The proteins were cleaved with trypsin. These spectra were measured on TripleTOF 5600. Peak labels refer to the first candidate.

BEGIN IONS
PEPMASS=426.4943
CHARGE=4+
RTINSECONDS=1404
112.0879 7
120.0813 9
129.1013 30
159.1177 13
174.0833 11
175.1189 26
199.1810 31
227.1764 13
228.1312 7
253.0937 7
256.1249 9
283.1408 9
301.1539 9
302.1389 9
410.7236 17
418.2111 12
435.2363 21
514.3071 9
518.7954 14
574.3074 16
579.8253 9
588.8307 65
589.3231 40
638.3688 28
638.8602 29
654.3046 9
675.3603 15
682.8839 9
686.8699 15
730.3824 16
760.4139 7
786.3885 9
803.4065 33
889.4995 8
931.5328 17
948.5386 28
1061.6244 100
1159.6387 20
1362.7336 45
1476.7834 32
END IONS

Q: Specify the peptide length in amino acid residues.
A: Number of residues: 14.

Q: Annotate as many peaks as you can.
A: 1061.62: y8, 588.83: y9++, 1362.73: y11, 803.41: y6-NH3, 1476.78: y12, 199.18: a2, 638.37: y10++, 948.54: y7, 175.12: y1, 435.24: y3, 1159.64: y9-NH3, 410.72: y6++, 730.38: y12-NH3++, 574.31: y4-NH3, 675.36: y5-NH3, 227.18: b2, 418.21: y3-NH3, 283.14: internal NSV-H2O, 301.15: internal NSV, 579.83: y9-H2O++, 514.31: internal KQTR, 112.09: imm. R-NH3

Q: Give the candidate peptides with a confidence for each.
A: IINSVDIKQTRPYR
Match confidence: 99%
Other possibilities: none found

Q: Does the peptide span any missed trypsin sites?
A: 1 missed: after K8.